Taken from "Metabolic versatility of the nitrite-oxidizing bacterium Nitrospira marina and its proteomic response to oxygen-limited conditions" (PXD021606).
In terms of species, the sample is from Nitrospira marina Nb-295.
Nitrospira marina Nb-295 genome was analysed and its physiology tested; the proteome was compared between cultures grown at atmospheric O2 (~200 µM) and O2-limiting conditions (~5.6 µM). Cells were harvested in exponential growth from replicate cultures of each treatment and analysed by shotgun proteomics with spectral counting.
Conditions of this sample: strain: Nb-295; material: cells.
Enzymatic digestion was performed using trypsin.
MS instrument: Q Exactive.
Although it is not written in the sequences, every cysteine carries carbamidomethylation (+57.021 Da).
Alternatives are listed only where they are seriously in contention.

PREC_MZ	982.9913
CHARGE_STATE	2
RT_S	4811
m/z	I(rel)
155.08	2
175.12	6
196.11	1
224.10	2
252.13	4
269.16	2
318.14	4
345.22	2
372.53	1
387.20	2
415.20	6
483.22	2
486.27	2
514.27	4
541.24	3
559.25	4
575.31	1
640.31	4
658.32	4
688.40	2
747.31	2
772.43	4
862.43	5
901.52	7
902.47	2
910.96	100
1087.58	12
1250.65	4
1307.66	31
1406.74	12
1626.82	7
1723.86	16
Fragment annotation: 910.96: y18^2 | 1307.66: y13 | 1723.86: y17 | 1087.58: y11 | 1406.74: y14 | 1626.82: y16 | 415.20: internal PPGY | 175.12: y1 | 862.43: y17^2 | 640.31: b7-H2O | 514.27: internal PPGYV | 1250.65: y12 | 318.14: internal PGY | 252.13: internal PPG | 658.32: b7 | 559.25: b6 | 541.24: b6-H2O | 345.22: y3 | 688.40: y6 | 155.08: internal PG | 224.10: b3-H2O | 483.22: internal YVGY | 575.31: y5
Shortlist:
1. GSPPGYVGYGEGGVLTEAVR | 0.99
Explained intensity: 91%
Cleavages seen: 11 of 19
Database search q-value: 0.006
Protein: Type VI secretion ATPase, ClpV1 family (clpV1, D8PEQ0)
Protein positions: 692-711
Measured neutral mass: 1963.968 Da
Cleavage: one end was not made by the enzyme
Stretches of unproven order: G1-S2, G5-Y6, G10-V14, T16-E17, A18-V19